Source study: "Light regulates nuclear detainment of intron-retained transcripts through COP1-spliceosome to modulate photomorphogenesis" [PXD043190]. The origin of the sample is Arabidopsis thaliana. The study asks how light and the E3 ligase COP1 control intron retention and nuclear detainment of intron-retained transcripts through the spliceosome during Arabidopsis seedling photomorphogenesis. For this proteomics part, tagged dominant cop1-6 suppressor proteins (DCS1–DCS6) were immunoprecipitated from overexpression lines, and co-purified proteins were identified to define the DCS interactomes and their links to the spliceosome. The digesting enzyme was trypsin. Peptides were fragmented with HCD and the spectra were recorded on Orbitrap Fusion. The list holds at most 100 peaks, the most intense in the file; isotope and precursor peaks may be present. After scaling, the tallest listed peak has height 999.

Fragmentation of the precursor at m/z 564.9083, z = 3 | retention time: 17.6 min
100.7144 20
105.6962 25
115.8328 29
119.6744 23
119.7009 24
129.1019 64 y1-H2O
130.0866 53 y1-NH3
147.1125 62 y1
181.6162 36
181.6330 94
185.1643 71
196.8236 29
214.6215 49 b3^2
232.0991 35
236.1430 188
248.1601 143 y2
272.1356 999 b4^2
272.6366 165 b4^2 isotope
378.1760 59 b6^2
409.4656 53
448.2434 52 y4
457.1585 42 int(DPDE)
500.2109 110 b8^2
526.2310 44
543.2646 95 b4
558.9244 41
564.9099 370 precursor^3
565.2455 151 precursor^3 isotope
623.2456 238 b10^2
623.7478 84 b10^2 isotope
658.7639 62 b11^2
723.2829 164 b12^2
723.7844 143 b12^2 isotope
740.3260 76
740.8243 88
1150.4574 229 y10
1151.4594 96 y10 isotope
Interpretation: RRDDPDEDMDAETK
Confidence in the match: 99%
Mods: none; Molecular formula: C65H105N21O30S; Precursor error: -1.5 ppm; Explained intensity: 80%; Bonds covered: 8 of 13; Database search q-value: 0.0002